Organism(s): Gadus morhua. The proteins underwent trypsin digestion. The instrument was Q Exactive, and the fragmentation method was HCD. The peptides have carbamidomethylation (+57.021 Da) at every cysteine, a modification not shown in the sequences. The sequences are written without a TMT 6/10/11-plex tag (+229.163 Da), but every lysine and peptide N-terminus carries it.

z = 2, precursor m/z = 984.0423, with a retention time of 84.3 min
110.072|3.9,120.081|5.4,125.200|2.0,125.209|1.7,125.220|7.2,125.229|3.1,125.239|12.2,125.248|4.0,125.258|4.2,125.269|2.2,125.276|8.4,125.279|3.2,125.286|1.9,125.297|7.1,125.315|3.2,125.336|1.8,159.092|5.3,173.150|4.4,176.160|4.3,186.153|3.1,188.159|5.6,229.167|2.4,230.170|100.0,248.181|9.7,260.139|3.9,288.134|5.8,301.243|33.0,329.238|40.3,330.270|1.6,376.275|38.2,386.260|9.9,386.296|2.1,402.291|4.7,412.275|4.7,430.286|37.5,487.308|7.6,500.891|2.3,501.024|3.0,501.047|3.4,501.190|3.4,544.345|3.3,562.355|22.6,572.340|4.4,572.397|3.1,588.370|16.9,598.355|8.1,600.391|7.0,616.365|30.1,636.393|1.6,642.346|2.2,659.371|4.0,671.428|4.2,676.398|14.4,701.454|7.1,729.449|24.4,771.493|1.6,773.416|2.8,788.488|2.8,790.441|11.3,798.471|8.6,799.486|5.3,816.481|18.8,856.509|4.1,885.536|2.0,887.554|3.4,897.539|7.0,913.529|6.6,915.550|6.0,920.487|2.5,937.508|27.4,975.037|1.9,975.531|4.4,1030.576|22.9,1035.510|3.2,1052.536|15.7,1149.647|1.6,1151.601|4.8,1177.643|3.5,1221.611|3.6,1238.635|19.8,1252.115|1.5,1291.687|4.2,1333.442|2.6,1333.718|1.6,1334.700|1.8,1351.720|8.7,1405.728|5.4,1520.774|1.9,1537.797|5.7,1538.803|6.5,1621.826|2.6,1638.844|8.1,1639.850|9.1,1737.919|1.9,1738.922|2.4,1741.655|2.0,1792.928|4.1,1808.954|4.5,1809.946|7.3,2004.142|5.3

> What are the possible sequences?
1. VTWLSVDFNNWK: 99%

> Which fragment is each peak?
120.081	imm. F
159.092	imm. W
230.170	cleaved tag
260.139	internal TW-CO
288.134	internal TW
301.243	a1
329.238	b1
376.275	y1
402.291	a2
412.275	b2-H2O
430.286	b2
544.345	y2-H2O
562.355	y2
588.370	a3
598.355	b3-H2O
616.365	b3
659.371	y3-NH3
676.398	y3
701.454	a4
729.449	b4
773.416	y4-NH3
788.488	a5
790.441	y4
798.471	b5-H2O
816.481	b5
887.554	a6
897.539	b6-H2O
915.550	b6
920.487	y5-NH3
937.508	y5
975.037	parent-H2O^2
975.531	parent-NH3^2
1030.576	b7
1035.510	y6-NH3
1052.536	y6
1149.647	a8
1151.601	y7
1177.643	b8
1221.611	y8-NH3
1238.635	y8
1291.687	b9
1333.718	y9-H2O
1334.700	y9-NH3
1351.720	y9
1405.728	b10
1520.774	y10-NH3
1537.797	y10
1538.803	y10 M+1
1621.826	y11-NH3
1638.844	y11
1639.850	y11 M+1

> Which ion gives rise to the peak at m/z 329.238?
It is b1 at m/z 329.238: the first residue (V), charge 1+.

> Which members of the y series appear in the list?
y1, y2, y3, y4, y5, y6, y7, y8, y9, y10 and y11.

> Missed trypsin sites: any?
No site was missed.

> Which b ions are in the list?
b1, b2, b3, b4, b5, b6, b7, b8, b9 and b10.